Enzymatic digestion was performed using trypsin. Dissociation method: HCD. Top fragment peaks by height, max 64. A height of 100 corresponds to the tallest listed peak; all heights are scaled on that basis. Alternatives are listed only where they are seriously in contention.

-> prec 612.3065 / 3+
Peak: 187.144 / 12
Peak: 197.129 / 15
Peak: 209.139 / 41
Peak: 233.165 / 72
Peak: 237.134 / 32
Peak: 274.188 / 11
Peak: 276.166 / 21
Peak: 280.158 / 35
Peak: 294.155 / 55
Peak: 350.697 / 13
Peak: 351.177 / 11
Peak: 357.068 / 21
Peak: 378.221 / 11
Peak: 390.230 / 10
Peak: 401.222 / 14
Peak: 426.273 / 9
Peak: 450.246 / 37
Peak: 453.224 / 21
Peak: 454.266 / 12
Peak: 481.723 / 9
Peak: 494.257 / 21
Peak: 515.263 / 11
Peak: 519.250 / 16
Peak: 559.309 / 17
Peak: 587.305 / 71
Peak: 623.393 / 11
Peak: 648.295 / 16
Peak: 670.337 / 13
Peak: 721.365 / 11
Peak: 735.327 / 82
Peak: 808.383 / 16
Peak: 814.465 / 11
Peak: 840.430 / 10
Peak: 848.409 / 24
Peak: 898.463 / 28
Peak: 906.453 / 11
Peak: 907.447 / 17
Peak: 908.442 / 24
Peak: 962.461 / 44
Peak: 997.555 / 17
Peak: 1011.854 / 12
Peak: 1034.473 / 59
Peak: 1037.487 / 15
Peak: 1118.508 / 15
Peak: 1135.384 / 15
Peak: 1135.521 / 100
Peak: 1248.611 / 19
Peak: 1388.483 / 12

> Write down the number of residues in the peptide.
Its length is 16 residues.

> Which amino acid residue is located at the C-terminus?
Arginine, symbol R.

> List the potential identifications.
HVVNHLTGEISENETR
P(correct): 0.99

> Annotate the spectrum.
y(2) 276.166; y(4) 519.250; y(5) 648.295; y(6) 735.327; y(7) 848.409; y(9) 1034.473; y(10) 1135.521; y(11) 1248.611; b(2) 237.134; b(4) 450.246; b(5) 587.305; b(5)++ 294.155; b(6)++ 350.697; b(7)++ 401.222; b(9)++ 494.257; a(2) 209.139; a(5) 559.309; int(VNH) 351.177

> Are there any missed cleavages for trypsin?
The peptide contains none.

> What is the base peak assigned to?
m/z 1135.521 is due to y(10), that is, the last 10 residues (TGEISENETR), charge 1+.

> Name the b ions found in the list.
b2, b4, b5, b6, b7 and b9.